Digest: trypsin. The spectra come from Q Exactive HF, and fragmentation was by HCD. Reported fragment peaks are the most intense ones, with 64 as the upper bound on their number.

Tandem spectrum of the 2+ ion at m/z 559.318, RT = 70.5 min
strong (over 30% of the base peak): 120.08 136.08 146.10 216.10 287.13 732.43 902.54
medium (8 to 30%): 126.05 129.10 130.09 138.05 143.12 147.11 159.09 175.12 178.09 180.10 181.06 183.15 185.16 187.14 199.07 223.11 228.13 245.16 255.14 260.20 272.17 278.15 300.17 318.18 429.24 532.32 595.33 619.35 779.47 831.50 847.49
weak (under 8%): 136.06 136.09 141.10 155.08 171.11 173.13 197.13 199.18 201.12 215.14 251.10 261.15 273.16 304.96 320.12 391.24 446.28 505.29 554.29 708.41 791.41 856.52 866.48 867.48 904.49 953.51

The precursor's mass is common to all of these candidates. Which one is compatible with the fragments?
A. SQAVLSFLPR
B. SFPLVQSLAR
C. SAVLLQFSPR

Answer: A, SQAVLSFLPR.

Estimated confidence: 99%
Interpreted peaks: immonium F = 120.08; y1 = 175.12; b2-NH3 = 199.07; b2 = 216.10; y2-NH3 = 255.14; y2 = 272.17; b3 = 287.13; y4 = 532.32; y5 = 619.35; y6 = 732.43; y7 = 831.50; y8 = 902.54